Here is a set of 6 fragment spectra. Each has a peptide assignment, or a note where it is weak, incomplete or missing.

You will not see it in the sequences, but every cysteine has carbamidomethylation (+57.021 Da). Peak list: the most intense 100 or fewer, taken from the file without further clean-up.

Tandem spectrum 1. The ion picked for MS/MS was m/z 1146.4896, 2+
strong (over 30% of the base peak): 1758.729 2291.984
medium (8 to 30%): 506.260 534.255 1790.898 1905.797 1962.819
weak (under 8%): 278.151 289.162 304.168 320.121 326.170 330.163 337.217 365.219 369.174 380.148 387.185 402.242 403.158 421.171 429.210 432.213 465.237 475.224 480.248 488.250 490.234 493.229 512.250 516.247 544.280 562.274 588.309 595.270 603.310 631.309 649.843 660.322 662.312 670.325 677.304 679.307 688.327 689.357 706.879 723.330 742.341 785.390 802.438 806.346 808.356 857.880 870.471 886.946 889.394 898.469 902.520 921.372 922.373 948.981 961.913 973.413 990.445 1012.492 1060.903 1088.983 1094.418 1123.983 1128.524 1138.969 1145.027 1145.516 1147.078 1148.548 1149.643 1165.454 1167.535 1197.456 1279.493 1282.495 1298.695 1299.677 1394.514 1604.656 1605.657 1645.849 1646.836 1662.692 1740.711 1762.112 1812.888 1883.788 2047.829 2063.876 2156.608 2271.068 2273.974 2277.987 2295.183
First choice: DLTGFPGPLN[+0.9840]DQDN[+0.9840]EDCINR [good, 95%]
Mods: deamidation on N10 and deamidation on N14
Bond coverage: 17 of 19
Source protein: Alpha-2-macroglobulin (A2M, P01023)
Protein's organism: Homo sapiens
Measured neutral mass: 2290.965 Da
Ions assigned:
289.162: y2
402.242: y3
562.274: y4
677.304: y5
806.346: y6
921.372: y7
1279.493: y10
1394.514: y11
1604.656: y13
1758.729: y15
1905.797: y16
1962.819: y17
2063.876: y18
1088.983: y19(2+)
330.163: b3
387.185: b4
534.255: b5
631.309: b6
688.327: b7
785.390: b8
898.469: b9
1128.524: b11
1740.711: y15-18
369.174: b4-18
516.247: b5-18
670.325: b7-18
506.260: a5
603.310: a6
870.471: a9
2291.984: precursor
326.170: internal PLN[+0.9840]
365.219: internal PGPL
480.248: internal PGPLN[+0.9840]
595.270: internal PGPLN[+0.9840]D
1605.657: y13 isotope

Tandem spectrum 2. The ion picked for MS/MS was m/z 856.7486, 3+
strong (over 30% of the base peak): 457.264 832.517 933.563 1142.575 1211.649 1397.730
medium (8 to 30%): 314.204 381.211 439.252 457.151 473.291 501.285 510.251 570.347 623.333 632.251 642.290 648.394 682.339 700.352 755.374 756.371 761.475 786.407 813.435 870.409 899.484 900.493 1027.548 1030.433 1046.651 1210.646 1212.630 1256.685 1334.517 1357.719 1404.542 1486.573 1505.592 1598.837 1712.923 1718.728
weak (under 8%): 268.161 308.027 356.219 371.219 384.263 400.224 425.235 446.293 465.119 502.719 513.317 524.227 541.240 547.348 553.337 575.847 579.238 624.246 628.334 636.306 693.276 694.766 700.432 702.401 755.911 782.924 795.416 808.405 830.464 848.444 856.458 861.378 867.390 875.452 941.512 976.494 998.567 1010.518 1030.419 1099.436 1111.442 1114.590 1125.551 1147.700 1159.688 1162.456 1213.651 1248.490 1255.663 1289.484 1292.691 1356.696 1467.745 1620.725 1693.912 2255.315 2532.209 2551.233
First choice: [+26.0157]-TFHETLDCCGSSTLTALTTSVLK [fair, 65%]
Measured neutral mass: 2567.224 Da
Ions assigned:
547.348: y5
648.394: y6
761.475: y7
832.517: y8
933.563: y9
1046.651: y10
1147.700: y11
541.240: b4
642.290: b5
755.374: b6
870.409: b7
1030.433: b8
624.246: b10(2+)
1334.517: b11
1718.728: b15-18

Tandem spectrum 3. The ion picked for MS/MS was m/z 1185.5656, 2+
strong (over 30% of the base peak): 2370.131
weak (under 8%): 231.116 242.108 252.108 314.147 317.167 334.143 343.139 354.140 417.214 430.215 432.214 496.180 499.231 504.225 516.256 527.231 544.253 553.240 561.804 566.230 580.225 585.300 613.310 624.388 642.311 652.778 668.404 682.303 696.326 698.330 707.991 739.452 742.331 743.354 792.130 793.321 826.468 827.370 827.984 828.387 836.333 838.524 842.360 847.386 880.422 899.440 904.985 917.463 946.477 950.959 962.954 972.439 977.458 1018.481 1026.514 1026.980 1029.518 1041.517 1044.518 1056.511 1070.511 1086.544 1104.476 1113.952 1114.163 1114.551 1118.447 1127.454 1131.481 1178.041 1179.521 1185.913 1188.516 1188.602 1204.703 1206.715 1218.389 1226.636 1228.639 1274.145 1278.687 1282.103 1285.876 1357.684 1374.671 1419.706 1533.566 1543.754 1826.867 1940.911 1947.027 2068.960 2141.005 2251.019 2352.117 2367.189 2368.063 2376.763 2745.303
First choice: MVAQNPGEWMLSCQNLNHLK [tentative, 60%]
Measured neutral mass: 2369.117 Da
Ions assigned:
624.388: y5
1026.514: y8
1226.636: y10
1357.684: y11
1543.754: y12
1826.867: y15
1940.911: y16
2068.960: y17
1070.511: y18(2+)
231.116: b2
430.215: b4
544.253: b5
698.330: b7
827.370: b8
828.387: y13-17(2+)
527.231: b5-17
1127.454: b10-17
516.256: a5

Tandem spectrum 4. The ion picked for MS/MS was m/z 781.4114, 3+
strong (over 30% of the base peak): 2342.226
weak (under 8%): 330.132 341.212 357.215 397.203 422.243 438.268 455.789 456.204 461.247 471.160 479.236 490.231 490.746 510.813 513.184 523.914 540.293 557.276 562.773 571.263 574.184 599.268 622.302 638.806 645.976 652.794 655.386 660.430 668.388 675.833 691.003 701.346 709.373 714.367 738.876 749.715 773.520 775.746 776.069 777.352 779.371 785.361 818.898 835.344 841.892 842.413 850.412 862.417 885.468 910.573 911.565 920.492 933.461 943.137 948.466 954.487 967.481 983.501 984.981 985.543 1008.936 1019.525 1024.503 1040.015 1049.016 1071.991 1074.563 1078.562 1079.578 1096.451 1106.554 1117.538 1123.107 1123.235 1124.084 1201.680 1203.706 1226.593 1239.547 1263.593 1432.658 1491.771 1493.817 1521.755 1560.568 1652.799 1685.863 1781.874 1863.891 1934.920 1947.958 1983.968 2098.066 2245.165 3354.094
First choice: PPIEEFHQYYQHIVTTLVK [good, 90%]
Mods: none
Bond coverage: 11 of 18
Source protein: Prenylcysteine oxidase 1 (PCYOX1, Q9UHG3)
Protein's organism: Homo sapiens
Measured neutral mass: 2341.212 Da
Ions assigned:
660.430: y6
773.520: y7
910.573: y8
455.789: y8(2+)
1201.680: y10
1074.563: y17(2+)
2245.165: y18
850.412: b7
571.263: b9(2+)
652.794: b10(2+)
1432.658: b11
785.361: b12(2+)
841.892: b13(2+)
1781.874: b14
1983.968: b16
1049.016: b17(2+)
510.813: y9-18(2+)
933.461: b15-17(2+)
1040.015: b17-18(2+)
775.746: precursor-17(3+)
2342.226: precursor

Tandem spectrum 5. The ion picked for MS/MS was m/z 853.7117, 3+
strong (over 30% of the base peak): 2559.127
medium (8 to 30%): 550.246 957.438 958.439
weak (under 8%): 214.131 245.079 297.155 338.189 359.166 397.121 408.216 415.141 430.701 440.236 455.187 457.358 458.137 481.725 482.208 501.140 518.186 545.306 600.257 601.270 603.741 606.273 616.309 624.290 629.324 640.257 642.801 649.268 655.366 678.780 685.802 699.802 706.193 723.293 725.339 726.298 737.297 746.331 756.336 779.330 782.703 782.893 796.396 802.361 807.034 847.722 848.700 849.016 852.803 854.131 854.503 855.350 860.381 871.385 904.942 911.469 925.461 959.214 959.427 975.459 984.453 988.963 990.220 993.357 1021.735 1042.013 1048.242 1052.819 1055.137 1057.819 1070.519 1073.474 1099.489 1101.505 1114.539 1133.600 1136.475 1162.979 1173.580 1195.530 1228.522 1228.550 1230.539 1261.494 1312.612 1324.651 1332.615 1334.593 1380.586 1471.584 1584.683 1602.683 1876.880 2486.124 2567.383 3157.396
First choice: [+26.0157]-RGEQCVDIDECTIPPYCHQR [speculative, 30%]
Measured neutral mass: 2558.113 Da
Ions assigned:
440.236: y3
600.257: y4
860.381: y6
430.701: y6(2+)
957.438: y7
1070.519: y8
756.336: b6
871.385: b7
984.453: b8
1099.489: b9
550.246: b9(2+)
1228.522: b10
1602.683: b13
779.330: y12-18(2+)
640.257: b5-17
1471.584: b12-18
1584.683: b13-18
2559.127: precursor
958.439: y7 isotope

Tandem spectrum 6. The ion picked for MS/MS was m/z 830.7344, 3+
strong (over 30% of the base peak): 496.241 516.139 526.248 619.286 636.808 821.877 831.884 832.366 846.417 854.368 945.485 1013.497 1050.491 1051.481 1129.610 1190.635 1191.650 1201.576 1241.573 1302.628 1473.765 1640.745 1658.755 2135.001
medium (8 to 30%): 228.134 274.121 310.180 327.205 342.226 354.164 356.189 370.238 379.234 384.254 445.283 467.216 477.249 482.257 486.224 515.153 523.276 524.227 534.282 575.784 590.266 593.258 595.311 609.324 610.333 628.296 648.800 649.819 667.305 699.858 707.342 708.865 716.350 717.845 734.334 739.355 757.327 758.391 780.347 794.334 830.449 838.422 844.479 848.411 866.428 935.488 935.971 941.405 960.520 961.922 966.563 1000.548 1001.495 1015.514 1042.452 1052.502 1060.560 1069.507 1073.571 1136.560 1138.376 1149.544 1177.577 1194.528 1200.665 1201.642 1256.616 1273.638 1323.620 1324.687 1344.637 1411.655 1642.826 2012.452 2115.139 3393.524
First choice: NLQPDTSYTVTVVPVYTEGDGGR plus a sodium ion in place of a proton (+21.982 Da), site not determined [tentative, 40%]
Measured neutral mass: 2489.181 Da
Ions assigned:
854.368: y8
1050.491: y10
1149.544: y11
2135.001: y20
228.134: b2
356.189: b3
590.266: b5
941.405: b8
1042.452: b9
716.350: y14-17(2+)
848.411: y16-17(2+)
1323.620: b12-18

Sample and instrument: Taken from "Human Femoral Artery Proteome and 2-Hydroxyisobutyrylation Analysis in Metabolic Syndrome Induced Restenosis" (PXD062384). Source organism: Homo sapiens. The protease here was trypsin. Instrument for these spectra: timsTOF Pro. Multiply charged fragments may be listed at their singly charged m/z, since the data were charge-deconvoluted.